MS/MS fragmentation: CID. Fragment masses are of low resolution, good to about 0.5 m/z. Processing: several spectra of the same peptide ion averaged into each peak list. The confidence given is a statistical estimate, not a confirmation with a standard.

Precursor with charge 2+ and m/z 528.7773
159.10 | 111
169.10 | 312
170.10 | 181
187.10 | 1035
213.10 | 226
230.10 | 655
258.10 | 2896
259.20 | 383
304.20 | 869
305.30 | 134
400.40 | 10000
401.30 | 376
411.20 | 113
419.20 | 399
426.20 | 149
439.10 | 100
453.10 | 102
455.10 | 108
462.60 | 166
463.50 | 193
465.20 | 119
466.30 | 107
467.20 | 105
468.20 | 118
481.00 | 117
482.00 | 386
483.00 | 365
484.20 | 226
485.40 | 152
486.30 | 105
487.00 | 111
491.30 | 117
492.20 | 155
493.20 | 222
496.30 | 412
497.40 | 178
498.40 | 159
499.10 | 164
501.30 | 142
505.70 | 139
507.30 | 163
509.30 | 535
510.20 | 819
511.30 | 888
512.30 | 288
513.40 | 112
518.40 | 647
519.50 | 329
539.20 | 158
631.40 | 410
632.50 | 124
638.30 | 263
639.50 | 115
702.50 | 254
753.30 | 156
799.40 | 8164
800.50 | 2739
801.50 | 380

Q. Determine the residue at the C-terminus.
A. Arginine [R].

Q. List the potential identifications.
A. AWPALVDER
Estimated confidence: 99%

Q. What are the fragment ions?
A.
- y7++, 400.40
- y7, 799.40
- b2, 258.10
- y7 isotope, 800.50
- a5, 511.30
- y2, 304.20
- a2, 230.10
- y4, 518.40
- y5, 631.40
- y3, 419.20
- b6, 638.30
- y6, 702.50
- y8++, 493.20
- y5 isotope, 632.50